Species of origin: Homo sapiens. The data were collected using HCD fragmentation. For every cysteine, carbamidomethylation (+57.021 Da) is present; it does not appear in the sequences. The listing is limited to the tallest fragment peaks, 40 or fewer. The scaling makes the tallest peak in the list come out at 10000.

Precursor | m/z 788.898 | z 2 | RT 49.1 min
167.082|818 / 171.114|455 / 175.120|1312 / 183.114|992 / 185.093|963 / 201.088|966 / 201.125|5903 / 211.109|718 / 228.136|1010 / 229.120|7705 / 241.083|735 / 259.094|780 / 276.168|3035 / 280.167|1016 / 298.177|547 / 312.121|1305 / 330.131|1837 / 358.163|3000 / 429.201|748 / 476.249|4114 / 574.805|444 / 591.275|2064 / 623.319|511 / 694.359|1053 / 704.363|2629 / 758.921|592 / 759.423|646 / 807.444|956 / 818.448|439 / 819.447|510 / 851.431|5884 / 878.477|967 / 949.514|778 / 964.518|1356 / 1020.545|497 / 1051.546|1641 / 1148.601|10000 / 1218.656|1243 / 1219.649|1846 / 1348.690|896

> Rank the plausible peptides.
VEEAPSIFLDAETR [0.99]

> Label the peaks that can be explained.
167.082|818 PS-H2O internal / 171.114|455 none / 175.120|1312 y1 / 183.114|992 none / 185.093|963 PS internal / 201.088|966 EA internal / 201.125|5903 a2 / 211.109|718 b2-H2O / 228.136|1010 none / 229.120|7705 b2 / 241.083|735 EE-H2O internal / 259.094|780 EE internal / 276.168|3035 y2 / 280.167|1016 PSI-H2O internal / 298.177|547 PSI internal / 312.121|1305 EEA-H2O internal / 330.131|1837 EEA internal / 358.163|3000 b3 / 429.201|748 b4 / 476.249|4114 y4 / 574.805|444 y10++ / 591.275|2064 y5 / 623.319|511 none / 694.359|1053 none / 704.363|2629 y6 / 758.921|592 none / 759.423|646 none / 807.444|956 none / 818.448|439 none / 819.447|510 none / 851.431|5884 y7 / 878.477|967 none / 949.514|778 none / 964.518|1356 y8 / 1020.545|497 none / 1051.546|1641 y9 / 1148.601|10000 y10 / 1218.656|1243 none / 1219.649|1846 y11 / 1348.690|896 y12

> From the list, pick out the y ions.
y1, y2, y4, y5, y6, y7, y8, y9, y10, y11 and y12.

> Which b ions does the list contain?
b2, b3 and b4.